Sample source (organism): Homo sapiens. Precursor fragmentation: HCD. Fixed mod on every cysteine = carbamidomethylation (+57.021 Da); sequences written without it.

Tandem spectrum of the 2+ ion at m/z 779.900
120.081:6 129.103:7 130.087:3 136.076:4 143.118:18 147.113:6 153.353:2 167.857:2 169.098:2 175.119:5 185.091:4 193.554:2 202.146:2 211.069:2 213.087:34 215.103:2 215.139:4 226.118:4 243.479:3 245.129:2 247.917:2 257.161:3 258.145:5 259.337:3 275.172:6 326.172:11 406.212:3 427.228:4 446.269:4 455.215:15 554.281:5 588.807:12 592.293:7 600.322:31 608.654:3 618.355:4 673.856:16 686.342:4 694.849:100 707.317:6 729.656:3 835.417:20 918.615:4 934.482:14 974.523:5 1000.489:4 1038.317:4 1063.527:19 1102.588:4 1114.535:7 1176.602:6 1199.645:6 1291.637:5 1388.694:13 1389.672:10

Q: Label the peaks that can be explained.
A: y1 +K at 147.11; y2 +Q at 275.17; y3 +M at 406.21; y4 +W at 592.29; y5 +D at 707.32; y6 +K at 835.42; y7 +V at 934.48; y8 +E at 1063.53; y9 +L at 1176.60; y9++ at 588.81; y10 +D at 1291.64; y11 +P at 1388.69; y11++ at 694.85; y1-H2O at 129.10; y1-NH3 at 130.09; y2-H2O at 257.16; y2-NH3 at 258.15; a2 at 143.12; PD-CO internal at 185.09; PD internal at 213.09; LPD internal at 326.17; PDLE internal at 455.22; PDLEV internal at 554.28

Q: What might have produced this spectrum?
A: GLPDLEVKDWMQK (confidence 99%)

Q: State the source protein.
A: Oxidative stress-induced growth inhibitor 1 (OSGIN1, Q9UJX0), residues 148 to 160.

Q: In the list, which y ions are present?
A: y1, y2, y3, y4, y5, y6, y7, y8, y9, y10 and y11.

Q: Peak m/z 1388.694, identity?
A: m/z 1388.694 = y11; the last 11 residues (PDLEVKDWMQK), charge 1+.